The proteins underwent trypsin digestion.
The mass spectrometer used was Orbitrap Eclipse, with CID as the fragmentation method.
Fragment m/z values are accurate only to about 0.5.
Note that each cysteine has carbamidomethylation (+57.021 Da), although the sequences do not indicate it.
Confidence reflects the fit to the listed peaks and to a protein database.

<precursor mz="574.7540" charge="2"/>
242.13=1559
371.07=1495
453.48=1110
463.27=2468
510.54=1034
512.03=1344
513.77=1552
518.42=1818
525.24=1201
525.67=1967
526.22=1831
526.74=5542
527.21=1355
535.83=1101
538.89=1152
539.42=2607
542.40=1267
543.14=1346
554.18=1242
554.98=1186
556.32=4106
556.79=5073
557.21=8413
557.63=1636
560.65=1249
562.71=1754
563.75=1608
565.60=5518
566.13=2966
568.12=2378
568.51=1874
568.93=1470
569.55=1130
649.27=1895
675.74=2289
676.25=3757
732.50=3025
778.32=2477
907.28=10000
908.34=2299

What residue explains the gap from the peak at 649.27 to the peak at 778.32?
The spacing comes out at 129.05. That corresponds to glutamate (E), residue mass 129.04.

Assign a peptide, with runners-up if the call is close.
#1 LQEEADQCR - firm, 99%

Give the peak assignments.
463.27 y(3) | 649.27 y(5) | 778.32 y(6) | 907.28 y(7) | 518.42 y(8) 2+ | 242.13 b(2) | 371.07 b(3) | 554.18 b(5)-NH3 | 565.60 prec-H2O 2+ | 908.34 y(7) iso1

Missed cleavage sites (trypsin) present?
No.